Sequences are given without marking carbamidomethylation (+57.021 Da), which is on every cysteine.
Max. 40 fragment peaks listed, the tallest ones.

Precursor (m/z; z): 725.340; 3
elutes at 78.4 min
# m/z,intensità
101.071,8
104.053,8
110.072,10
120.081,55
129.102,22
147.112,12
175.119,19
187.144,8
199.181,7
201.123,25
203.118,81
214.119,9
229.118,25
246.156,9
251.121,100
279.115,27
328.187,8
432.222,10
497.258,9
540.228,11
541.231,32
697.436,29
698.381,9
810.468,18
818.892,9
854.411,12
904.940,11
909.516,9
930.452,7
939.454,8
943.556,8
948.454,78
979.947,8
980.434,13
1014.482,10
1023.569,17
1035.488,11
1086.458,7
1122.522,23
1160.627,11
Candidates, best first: {"FMSTADETMHNVISLNAHR": 0.99}
PTMs: none
Theoretical neutral mass: 2173.0045 Da
Bonds covered: 10 of 18
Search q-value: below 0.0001
Precursor neutral mass: 2172.998 Da
Stretches of unproven order: F1-M2, D6-M9, I13-L15, N16-H18
What each peak is: {"imm(M)": 104.053, "imm(H)": 110.072, "imm(F)": 120.081, "y1": 175.119, "internal IS": 201.123, "internal NV": 214.119, "a2": 251.121, "b2": 279.115, "y4": 497.258, "y7": 810.468, "y14++": 818.892, "y15++": 854.411, "y16++": 904.940, "y8": 909.516, "y17-H2O++": 939.454, "y17++": 948.454, "y9": 1023.569, "y10": 1160.627}

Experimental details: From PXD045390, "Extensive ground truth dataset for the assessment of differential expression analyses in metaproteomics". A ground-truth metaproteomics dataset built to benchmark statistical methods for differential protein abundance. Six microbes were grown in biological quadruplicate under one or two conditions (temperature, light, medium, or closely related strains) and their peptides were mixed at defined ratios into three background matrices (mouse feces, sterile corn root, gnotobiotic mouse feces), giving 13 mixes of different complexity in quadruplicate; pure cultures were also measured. Protease used: trypsin. Acquisition details: instrument Orbitrap Exploris 480, fragmentation HCD.